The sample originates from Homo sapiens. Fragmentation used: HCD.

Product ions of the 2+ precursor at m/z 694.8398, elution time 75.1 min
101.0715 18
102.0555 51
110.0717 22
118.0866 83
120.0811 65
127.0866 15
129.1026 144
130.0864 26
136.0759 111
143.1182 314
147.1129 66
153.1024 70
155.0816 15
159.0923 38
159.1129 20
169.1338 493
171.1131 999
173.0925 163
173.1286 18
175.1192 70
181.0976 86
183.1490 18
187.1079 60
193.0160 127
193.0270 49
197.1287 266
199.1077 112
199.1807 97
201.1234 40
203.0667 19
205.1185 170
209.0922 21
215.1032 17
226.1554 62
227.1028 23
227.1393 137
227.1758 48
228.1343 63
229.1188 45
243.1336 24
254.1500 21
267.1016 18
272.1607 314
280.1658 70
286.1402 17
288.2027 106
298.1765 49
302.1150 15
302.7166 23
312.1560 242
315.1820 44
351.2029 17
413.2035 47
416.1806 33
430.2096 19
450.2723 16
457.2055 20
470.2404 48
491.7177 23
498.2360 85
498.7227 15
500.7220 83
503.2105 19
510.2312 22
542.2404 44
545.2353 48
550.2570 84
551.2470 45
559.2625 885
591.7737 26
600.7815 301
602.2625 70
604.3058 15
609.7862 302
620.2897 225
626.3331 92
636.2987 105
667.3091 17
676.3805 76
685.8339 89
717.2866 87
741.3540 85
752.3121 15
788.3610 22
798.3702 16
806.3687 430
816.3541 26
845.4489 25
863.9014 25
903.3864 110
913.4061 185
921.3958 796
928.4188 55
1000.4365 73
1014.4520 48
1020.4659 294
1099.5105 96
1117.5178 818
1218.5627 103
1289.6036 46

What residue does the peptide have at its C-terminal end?
V, valine.

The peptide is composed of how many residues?
The peptide is 13 residues long.

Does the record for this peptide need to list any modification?
No modifications to list.

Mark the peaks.
118.0866,y1 +V
205.1185,y2 +S
620.2897,y6
806.3687,y7 +W
921.3958,y8 +D
1020.4659,y9 +V
1117.5178,y10 +P
559.2625,y10²⁺
1218.5627,y11 +T
609.7862,y11²⁺
1289.6036,y12 +A
171.1131,b2 +VA
272.1607,b3 +T
636.2987,b12²⁺
187.1079,y2-H2O
788.3610,y7-H2O
903.3864,y8-H2O
1099.5105,y10-H2O
550.2570,y10-H2O²⁺
600.7815,y11-H2O²⁺
153.1024,b2-H2O
254.1500,b3-H2O
351.2029,b4-H2O
450.2723,b5-H2O
143.1182,a2
685.8339,precursor-H2O²⁺
155.0816,int(AT-H2O)
169.1338,int(PV-CO)
173.0925,int(AT)
181.0976,int(TP-H2O)
197.1287,int(PV)
199.1077,int(TP)
203.0667,int(DS)
215.1032,int(VD)
280.1658,int(TPV-H2O)
298.1765,int(TPV)
302.1150,int(DW)
312.1560,int(PVD)
315.1820,int(WK)
413.2035,int(TPVD)
416.1806,int(KDGD)
430.2096,int(DWK)
498.2360,int(PVDW)
545.2353,int(DWKD)
626.3331,int(PVDWK)
741.3540,int(PVDWKD)
159.0923,Imm-W

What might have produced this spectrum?
VATPVDWKDGDSV
Certainty: 0.99

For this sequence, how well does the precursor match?
Using the theoretical m/z of 694.8383, one obtains an error of +2.2 ppm.

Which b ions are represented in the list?
b2, b3 and b12.

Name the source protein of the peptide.
Peroxiredoxin-6 (PRDX6, P30041), residues 175 to 187.

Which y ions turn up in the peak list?
y1, y2, y6, y7, y8, y9, y10, y11 and y12.